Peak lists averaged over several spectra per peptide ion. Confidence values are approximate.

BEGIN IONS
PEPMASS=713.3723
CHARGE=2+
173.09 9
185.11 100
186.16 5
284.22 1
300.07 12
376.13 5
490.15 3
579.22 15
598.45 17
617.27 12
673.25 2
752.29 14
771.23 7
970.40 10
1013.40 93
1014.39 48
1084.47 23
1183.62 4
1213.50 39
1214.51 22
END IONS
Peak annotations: [(579.22, "y5"), (1013.40, "y9"), (1084.47, "y10 +A"), (1213.50, "y11 +E"), (598.45, "y11-H2O^2"), (185.11, "a2"), (1014.39, "y9+i"), (1214.51, "y11+i")]
Top hit: LVEAPAHESTFPK
Assignment confidence: fairly high, 90%
Elemental formula: C65H100N16O20
Theoretical neutral mass: 1424.7300 Da
Matched intensity: 81%
Order not shown by the fragments: L1-V2, P5-E8, S9-K13

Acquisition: Sample species: Zea mays. Precursors were fragmented using HCD. Fragment m/z values are accurate only to about 0.5.